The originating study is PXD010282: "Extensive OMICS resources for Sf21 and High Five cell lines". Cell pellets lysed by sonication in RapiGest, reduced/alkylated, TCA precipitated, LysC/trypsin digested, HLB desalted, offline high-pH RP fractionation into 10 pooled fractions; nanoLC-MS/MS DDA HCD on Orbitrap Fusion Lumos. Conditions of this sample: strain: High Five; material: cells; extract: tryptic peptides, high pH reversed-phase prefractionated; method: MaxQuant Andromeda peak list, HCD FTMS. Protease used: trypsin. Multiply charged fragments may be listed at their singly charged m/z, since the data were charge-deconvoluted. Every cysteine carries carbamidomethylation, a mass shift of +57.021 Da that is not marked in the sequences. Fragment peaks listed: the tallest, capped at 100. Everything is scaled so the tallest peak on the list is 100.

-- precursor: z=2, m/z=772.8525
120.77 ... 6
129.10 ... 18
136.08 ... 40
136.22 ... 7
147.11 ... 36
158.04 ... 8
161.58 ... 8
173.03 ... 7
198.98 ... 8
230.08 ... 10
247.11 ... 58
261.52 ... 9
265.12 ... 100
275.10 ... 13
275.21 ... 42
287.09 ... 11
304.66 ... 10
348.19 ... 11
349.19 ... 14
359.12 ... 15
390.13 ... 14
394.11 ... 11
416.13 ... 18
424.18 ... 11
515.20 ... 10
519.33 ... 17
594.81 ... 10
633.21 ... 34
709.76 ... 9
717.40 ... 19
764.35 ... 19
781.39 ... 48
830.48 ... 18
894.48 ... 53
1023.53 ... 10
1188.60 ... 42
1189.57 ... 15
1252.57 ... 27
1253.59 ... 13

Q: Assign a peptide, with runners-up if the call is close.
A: {"EYDNEIM[Oxidation]DMLKK": "high"}

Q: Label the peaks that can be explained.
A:
ion	m/z
y1-H2O	129.10
Imm-Y	136.08
y1	147.11
int(DN)	230.08
a2	265.12
b2-H2O	275.10
y2	275.21
int(DNE)	359.12
b3-H2O	390.13
int(M[Oxidation]DM)	394.11
y4	519.33
b5-H2O	633.21
y6-CH4SO	717.40
precursor-NH3²⁺	764.35
y6	781.39
y7-CH4SO	830.48
y7	894.48

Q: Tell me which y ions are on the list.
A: y1, y2, y4, y6 and y7.